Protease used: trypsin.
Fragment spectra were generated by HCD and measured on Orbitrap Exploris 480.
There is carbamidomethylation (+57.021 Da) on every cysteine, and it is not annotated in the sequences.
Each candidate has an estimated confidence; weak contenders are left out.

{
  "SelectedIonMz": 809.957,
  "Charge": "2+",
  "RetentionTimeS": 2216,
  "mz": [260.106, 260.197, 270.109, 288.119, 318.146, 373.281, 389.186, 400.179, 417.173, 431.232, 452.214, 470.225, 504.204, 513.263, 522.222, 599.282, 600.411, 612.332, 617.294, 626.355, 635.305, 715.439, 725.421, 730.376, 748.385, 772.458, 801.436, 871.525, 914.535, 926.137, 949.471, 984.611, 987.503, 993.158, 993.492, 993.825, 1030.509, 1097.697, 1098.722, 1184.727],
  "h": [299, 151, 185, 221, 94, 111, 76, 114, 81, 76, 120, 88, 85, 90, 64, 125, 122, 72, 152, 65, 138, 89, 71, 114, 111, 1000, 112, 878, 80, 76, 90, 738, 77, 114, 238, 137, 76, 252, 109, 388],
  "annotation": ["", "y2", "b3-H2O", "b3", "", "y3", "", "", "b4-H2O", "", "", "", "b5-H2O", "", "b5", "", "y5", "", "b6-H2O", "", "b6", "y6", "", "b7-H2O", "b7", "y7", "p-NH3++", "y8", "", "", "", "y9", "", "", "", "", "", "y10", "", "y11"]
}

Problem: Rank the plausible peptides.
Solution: ADTFSLLVGDNLILK (0.99)

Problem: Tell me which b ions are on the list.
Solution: b3, b5, b6 and b7.

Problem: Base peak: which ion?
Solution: The ion y7 gives the peak at m/z 772.458; it corresponds to the last 7 residues (GDNLILK), charge 1+.

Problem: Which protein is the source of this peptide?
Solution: Type IV secretion protein Rhs (BHS09_27880, A0AAE6KUJ8), residues 700 to 714 (shared; other genes: 1).